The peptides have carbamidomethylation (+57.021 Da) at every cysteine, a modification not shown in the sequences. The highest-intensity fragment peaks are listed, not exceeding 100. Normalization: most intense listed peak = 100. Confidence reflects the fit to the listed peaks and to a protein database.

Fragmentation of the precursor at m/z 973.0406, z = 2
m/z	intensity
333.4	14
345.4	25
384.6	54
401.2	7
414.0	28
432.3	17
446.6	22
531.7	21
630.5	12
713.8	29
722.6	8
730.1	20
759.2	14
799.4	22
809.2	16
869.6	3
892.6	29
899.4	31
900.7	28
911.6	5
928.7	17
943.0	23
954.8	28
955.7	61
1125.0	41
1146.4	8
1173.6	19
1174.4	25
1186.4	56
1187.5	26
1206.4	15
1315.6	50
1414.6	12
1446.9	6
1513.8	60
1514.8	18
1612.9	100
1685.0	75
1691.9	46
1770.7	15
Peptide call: [Acetyl]-LVEQLFSSGAIQVVVASR
Estimated confidence: 90%
Alternatives: none close
Elemental formula: C87H145N23O27; Monoisotopic mass: 1944.0680 Da; Matched intensity: 29%; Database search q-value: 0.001; Source protein: U5 small nuclear ribonucleoprotein 200 kDa helicase (SNRNP200, O75643); Protein positions: 1631-1648; Protein's organism: Homo sapiens; Precursor neutral mass: 1944.067 Da
Fragment matches: 333.4 y3, 432.3 y4, 630.5 y6, 1173.6 y12, 1315.6 b12, 1414.6 b13, 1513.8 b14, 1612.9 b15, 928.7 b8-H2O, 1514.8 b14 M+1

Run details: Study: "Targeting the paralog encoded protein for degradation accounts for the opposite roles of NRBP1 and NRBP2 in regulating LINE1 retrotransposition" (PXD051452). Sample organism: Homo sapiens. Sample details: strain: MCF-7; material: cells; extract: immunoprecipitate, in-gel trypsin digest. Proteolytic enzyme: trypsin. Low-resolution MS/MS; allow 0.5 m/z on fragment masses.